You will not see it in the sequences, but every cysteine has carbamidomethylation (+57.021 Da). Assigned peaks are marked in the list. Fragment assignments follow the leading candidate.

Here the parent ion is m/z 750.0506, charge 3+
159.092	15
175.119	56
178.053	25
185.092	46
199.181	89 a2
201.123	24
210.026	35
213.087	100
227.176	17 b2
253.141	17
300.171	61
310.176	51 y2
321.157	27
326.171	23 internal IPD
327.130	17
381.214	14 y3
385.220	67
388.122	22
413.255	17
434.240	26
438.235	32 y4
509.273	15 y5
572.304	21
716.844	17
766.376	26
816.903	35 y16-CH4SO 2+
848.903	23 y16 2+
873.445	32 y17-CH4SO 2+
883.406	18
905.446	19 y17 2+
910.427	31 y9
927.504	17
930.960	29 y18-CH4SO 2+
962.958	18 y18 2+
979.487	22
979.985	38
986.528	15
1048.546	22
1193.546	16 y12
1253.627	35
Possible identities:
* LIPDLTVM[+15.9949]RPADGNETAGAYK 99%
Mods: oxidation on M8
Precursor error: +4.2 ppm
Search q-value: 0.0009
Measured neutral mass: 2247.130 Da
Order not fixed by the main ion series: T6-R9, P10-D12, G13-T16, Y20-K21

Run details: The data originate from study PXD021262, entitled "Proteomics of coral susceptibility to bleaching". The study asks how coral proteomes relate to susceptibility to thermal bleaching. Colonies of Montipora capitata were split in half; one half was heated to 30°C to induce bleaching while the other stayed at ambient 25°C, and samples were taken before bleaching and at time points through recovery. Sample details: organism: Montipora capitata; material: coral tissue and skeletal matrix. Protein digestion was performed with trypsin. Instrument: Q Exactive (fragmentation by HCD).